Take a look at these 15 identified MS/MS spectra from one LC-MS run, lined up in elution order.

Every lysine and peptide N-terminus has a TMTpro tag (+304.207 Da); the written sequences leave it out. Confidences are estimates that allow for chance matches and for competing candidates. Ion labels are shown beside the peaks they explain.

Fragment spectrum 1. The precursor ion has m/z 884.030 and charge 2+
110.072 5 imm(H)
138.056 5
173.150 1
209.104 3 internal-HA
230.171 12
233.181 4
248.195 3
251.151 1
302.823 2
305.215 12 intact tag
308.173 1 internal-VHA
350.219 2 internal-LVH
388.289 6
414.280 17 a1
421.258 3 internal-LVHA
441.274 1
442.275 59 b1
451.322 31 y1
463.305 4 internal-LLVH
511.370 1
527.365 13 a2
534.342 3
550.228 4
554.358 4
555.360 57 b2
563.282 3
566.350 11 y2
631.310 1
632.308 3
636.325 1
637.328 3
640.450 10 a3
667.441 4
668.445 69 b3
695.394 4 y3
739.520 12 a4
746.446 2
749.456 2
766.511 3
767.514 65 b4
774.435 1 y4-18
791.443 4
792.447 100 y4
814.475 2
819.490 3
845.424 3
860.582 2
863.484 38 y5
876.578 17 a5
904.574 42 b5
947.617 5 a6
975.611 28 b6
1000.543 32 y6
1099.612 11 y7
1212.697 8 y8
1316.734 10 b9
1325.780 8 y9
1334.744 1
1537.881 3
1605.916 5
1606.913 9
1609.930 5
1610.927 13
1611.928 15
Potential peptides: {"HLLVHAPEDK": 0.99}
PTMs: only the fixed ones | Molecular formula: C68[13C]14H133N17[15N]4O21 | Intensity explained: 83% | Bond coverage: 9 of 9

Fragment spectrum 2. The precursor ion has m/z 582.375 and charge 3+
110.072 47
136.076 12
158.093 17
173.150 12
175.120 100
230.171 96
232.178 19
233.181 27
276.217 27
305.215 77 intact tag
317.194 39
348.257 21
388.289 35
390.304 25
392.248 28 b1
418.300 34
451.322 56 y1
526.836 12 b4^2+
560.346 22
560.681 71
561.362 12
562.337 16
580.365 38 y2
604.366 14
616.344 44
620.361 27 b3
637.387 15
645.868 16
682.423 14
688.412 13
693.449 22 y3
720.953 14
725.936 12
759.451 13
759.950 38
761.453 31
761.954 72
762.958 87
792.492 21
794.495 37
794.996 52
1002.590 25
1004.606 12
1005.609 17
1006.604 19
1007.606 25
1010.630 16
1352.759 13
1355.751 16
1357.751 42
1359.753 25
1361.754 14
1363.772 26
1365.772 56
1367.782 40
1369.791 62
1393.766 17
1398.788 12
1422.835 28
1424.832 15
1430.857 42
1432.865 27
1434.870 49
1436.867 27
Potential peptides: {"SVEKIEK": 0.90}
PTMs: only the fixed ones | Molecular formula: C60[13C]21H140N12[15N]6O22 | Intensity explained: 13% | Bond coverage: 5 of 6

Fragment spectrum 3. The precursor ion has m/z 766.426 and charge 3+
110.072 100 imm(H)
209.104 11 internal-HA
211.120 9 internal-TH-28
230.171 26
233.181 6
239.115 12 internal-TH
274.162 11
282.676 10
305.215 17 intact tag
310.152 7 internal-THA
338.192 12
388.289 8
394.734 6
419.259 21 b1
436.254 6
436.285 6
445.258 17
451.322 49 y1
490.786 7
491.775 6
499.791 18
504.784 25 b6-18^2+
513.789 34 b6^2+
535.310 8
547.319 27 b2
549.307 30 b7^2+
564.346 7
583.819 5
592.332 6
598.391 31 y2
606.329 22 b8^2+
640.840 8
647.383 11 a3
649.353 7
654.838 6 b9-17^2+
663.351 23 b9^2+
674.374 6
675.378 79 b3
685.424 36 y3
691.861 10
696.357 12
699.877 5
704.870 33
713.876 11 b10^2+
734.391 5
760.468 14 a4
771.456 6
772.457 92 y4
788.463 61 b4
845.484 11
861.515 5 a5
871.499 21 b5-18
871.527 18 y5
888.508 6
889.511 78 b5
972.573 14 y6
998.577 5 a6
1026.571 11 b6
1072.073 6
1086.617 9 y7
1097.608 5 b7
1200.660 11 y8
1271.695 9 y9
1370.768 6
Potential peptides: {"NQQITHANNTVSSFK": 0.99}
PTMs: only the fixed ones | Molecular formula: C87[13C]14H163N25[15N]4O31 | Intensity explained: 76% | Bond coverage: 14 of 14

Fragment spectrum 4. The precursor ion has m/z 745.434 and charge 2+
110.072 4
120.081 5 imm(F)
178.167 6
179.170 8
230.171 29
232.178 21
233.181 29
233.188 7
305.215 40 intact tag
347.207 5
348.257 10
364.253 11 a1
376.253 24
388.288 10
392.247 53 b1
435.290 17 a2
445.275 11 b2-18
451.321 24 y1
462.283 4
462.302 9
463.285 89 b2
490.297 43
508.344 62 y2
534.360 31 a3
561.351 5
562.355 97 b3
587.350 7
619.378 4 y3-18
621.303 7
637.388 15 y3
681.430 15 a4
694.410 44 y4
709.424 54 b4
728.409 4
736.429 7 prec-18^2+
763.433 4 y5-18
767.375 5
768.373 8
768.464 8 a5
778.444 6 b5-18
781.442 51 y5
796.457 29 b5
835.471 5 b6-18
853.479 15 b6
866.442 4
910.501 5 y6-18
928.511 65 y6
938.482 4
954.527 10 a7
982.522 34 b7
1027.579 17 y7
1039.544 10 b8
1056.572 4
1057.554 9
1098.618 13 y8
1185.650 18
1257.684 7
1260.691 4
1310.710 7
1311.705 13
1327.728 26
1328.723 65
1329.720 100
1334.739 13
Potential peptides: {"SAVFSGEGK": 0.99}
PTMs: only the fixed ones | Molecular formula: C54[13C]14H110N12[15N]4O20 | Intensity explained: 62% | Bond coverage: 8 of 8

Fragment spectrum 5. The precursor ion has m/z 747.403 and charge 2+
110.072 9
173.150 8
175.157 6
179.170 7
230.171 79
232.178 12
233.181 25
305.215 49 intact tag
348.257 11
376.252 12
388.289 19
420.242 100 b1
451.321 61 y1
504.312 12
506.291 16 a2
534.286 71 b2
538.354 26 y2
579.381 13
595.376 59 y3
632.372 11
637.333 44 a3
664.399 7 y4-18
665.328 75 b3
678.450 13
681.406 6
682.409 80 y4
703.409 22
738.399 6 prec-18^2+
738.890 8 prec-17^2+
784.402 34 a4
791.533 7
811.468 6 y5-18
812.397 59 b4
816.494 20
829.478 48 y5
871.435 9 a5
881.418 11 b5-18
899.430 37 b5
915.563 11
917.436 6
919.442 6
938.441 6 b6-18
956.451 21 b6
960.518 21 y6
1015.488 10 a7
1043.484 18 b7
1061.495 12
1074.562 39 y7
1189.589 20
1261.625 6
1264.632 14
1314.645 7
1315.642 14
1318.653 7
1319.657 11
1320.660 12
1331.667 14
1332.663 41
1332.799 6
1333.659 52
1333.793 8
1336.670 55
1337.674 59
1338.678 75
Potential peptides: {"DNMFSGSK": 0.99}
PTMs: only the fixed ones | Molecular formula: C52[13C]14H106N12[15N]4O20S | Intensity explained: 56% | Bond coverage: 7 of 7

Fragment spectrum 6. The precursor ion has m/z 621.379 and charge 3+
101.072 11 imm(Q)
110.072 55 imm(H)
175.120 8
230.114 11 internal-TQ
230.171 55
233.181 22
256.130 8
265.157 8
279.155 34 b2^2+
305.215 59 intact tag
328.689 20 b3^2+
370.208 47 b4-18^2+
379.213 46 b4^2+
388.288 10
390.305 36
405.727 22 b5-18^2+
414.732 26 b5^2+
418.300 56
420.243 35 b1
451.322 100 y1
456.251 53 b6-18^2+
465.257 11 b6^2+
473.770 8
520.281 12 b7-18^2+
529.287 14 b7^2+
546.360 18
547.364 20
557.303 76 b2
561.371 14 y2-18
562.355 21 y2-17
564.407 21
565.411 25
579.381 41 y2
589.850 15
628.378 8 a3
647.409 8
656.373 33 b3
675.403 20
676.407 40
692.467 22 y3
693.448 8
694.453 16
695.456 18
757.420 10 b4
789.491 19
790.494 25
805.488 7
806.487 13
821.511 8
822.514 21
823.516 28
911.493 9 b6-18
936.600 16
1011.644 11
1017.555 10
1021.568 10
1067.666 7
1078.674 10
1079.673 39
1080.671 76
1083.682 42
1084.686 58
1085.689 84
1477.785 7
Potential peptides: {"DHVTATQLIQK": 0.90}
PTMs: only the fixed ones | Molecular formula: C70[13C]14H142N18[15N]4O24 | Intensity explained: 46% | Bond coverage: 10 of 10

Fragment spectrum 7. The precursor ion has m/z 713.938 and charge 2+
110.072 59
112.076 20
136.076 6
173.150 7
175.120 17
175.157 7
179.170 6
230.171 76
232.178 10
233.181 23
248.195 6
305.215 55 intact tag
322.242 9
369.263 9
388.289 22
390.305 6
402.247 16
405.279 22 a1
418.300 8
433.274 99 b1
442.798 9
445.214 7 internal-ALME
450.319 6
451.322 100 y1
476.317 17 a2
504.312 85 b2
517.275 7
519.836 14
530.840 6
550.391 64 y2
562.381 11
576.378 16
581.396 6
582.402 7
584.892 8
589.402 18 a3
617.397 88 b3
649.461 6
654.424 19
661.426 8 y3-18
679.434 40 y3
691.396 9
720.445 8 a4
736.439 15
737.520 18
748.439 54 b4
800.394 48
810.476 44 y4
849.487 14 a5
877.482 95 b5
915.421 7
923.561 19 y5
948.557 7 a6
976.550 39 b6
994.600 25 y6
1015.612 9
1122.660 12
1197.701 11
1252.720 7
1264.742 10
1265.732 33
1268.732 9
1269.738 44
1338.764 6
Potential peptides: {"QALMEVK": 0.99}
PTMs: only the fixed ones | Molecular formula: C51[13C]14H113N11[15N]4O17S | Intensity explained: 58% | Bond coverage: 6 of 6

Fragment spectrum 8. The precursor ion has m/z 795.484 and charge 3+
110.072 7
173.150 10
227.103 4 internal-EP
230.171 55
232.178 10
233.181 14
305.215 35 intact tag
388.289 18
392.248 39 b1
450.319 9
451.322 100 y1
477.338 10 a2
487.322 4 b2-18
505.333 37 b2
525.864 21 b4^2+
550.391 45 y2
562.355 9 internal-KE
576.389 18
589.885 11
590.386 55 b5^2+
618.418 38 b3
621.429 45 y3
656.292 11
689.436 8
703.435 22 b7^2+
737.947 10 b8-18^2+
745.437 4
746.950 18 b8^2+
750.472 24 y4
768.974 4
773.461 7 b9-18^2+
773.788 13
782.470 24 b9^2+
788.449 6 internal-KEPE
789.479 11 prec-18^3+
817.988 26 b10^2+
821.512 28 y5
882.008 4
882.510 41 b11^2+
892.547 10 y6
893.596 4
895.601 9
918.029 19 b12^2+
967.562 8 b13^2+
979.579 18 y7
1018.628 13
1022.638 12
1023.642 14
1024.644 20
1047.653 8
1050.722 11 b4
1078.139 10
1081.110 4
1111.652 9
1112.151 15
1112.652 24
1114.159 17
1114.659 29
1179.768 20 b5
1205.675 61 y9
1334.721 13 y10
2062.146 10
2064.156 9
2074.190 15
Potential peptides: {"SIIKEPESAAEAVK": 0.99}
PTMs: only the fixed ones | Molecular formula: C88[13C]21H185N19[15N]6O32 | Intensity explained: 66% | Bond coverage: 12 of 13

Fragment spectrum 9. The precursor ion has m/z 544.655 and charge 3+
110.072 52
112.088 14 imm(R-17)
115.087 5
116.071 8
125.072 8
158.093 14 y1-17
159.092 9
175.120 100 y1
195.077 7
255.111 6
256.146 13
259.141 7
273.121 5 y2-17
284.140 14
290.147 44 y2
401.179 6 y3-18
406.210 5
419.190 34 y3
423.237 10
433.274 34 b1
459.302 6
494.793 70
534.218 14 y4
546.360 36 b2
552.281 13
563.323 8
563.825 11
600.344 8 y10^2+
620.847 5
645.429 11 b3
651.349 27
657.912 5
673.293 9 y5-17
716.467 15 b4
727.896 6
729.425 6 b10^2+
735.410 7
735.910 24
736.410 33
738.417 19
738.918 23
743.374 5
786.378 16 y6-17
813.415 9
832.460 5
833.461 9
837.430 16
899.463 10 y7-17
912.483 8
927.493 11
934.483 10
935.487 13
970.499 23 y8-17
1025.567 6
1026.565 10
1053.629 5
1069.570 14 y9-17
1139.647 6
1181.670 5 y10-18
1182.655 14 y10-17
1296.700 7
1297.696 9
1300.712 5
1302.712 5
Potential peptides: {"QLVALLRDEDR": 0.99}
PTMs: only the fixed ones | Molecular formula: C64[13C]7H123N19[15N]2O22 | Intensity explained: 44% | Bond coverage: 8 of 10

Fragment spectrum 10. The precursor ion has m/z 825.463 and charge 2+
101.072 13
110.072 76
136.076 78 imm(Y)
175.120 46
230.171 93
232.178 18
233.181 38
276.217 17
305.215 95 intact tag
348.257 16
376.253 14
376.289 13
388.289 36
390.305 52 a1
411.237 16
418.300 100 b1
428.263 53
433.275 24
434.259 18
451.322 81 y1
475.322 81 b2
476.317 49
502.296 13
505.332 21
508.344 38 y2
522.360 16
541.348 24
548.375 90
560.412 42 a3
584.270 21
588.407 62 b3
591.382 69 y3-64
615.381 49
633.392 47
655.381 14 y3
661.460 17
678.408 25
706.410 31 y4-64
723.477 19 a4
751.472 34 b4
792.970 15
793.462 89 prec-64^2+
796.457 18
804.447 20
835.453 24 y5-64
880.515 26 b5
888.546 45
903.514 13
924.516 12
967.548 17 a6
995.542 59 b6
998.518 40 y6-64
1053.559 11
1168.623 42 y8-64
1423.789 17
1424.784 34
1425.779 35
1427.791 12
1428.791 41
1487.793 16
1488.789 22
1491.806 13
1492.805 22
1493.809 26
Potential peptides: {"LGIYEDM[Oxidation]GK": 0.99}
PTMs: oxidation on M7 | Molecular formula: C61[13C]14H122N12[15N]4O22S | Intensity explained: 47% | Bond coverage: 8 of 8

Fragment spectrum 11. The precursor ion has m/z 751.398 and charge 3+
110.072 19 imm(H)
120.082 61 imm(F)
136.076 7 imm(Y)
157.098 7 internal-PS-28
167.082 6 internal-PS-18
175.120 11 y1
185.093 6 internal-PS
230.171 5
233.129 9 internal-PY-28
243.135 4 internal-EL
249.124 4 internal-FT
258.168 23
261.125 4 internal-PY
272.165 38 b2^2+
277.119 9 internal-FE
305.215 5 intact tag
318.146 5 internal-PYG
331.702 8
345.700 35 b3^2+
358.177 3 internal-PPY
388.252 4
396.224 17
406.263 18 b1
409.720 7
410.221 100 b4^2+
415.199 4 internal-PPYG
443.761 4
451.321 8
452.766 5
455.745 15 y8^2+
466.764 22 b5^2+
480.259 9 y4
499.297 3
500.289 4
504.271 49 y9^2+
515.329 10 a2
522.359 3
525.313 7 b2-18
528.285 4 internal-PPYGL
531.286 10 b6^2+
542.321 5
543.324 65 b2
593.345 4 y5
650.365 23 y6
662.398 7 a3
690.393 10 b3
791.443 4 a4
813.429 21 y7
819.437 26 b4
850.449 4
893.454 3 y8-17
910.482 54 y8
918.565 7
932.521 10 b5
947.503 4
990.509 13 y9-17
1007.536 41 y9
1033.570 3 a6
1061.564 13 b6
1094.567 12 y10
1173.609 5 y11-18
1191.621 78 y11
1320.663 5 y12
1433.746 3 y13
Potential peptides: {"THFELEPSPPYGLGFTR": 0.99}
PTMs: only the fixed ones | Molecular formula: C99[13C]7H155N23[15N]2O29 | Intensity explained: 89% | Bond coverage: 14 of 16

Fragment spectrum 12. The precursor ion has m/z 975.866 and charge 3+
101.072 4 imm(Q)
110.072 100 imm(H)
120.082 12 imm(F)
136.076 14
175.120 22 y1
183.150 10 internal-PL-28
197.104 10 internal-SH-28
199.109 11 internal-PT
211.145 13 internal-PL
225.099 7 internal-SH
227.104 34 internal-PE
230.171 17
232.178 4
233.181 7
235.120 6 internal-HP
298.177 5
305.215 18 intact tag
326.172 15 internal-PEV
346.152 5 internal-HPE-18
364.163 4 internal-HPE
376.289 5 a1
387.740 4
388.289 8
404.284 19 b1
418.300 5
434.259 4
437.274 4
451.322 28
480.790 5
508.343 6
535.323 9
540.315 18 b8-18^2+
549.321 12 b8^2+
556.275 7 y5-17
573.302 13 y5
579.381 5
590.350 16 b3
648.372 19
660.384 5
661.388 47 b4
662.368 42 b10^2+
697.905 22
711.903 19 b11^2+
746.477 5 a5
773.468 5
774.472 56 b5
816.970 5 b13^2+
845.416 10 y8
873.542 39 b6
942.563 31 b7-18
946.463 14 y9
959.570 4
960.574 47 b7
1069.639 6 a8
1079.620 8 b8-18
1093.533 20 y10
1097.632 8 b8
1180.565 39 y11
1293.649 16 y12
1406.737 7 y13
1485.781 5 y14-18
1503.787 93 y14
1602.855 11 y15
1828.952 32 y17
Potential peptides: {"VGEALVSHPEVPLISFTGSQPTAER": 0.99}
PTMs: only the fixed ones | Molecular formula: C124[13C]7H210N32[15N]2O41 | Intensity explained: 84% | Bond coverage: 17 of 24

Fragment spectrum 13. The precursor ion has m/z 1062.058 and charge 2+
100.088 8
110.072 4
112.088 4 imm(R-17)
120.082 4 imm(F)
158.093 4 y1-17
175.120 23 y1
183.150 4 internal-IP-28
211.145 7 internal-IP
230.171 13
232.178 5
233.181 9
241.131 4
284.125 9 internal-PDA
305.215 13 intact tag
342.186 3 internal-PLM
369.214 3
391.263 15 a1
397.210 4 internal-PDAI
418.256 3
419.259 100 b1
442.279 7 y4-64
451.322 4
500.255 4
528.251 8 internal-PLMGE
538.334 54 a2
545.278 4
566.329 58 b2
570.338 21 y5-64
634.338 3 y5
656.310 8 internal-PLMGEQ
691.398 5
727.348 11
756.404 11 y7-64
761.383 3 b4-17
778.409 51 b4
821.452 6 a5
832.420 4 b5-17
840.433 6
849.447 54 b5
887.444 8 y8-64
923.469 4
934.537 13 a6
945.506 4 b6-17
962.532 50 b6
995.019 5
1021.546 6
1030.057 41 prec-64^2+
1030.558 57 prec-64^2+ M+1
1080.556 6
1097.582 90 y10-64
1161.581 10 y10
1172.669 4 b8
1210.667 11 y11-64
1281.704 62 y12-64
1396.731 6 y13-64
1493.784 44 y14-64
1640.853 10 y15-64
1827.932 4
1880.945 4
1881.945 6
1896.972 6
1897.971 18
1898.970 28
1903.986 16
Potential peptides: {"NFPDAIPLMGEQALM[Oxidation]R": 0.90, "NFPDAIPLM[Oxidation]GEQALMR": 0.10}
PTMs: oxidation on M15 | Molecular formula: C87[13C]7H152N22[15N]2O27S2 | Intensity explained: 83% | Bond coverage: 8 of 15

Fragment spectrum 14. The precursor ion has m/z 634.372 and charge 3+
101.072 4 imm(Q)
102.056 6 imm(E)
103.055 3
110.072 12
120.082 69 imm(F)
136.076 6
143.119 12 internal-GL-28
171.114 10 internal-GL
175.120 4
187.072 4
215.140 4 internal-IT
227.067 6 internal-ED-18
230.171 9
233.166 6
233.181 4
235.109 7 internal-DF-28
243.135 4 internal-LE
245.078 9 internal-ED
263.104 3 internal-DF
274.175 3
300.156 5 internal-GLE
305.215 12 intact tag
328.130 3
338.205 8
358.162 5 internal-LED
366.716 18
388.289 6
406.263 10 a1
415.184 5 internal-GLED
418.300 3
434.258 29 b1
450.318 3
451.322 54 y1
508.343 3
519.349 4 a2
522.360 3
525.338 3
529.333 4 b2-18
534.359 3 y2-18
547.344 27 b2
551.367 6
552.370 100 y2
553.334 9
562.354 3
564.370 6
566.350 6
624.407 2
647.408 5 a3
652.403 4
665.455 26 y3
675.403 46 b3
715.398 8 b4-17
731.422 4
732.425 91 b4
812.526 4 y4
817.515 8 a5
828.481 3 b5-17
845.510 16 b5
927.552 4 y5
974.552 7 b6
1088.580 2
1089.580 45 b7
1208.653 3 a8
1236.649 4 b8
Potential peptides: {"ELQGLEDFITK": 0.99}
PTMs: only the fixed ones | Molecular formula: C74[13C]14H143N15[15N]4O26 | Intensity explained: 82% | Bond coverage: 10 of 10

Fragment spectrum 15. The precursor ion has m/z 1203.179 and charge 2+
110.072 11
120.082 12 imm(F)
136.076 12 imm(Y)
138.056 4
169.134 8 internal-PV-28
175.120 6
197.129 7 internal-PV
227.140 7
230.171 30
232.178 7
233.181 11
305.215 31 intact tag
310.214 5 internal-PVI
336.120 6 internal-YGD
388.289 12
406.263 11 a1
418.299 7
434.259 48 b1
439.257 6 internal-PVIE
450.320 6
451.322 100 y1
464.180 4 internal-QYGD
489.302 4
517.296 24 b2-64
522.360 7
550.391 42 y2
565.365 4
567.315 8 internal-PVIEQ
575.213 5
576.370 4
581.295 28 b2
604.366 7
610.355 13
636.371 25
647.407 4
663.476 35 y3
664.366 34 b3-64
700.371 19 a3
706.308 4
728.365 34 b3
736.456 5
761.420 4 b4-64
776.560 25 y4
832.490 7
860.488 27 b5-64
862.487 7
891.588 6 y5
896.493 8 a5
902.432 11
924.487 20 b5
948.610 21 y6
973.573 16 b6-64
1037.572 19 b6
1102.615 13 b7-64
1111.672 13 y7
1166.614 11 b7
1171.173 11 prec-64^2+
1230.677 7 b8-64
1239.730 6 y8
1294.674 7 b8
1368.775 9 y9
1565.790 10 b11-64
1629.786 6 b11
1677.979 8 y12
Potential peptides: {"EM[Oxidation]FPVIEQYGDILVK": 0.99}
PTMs: oxidation on M2 | Molecular formula: C99[13C]14H179N19[15N]4O31S | Intensity explained: 77% | Bond coverage: 13 of 14

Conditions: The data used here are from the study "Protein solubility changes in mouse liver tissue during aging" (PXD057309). The sample analysed here came from Mus musculus. Liver fractions run on short gels, in-gel trypsin digestion, TMT 18-plex labelling, pooled, basic pH reverse-phase offline fractionation, nano C18 acidic LC-MS/MS (90 min) in data-dependent HCD mode. Proteins were proteolysed with trypsin. Precursors were fragmented using HCD; instrument: Orbitrap Exploris 480.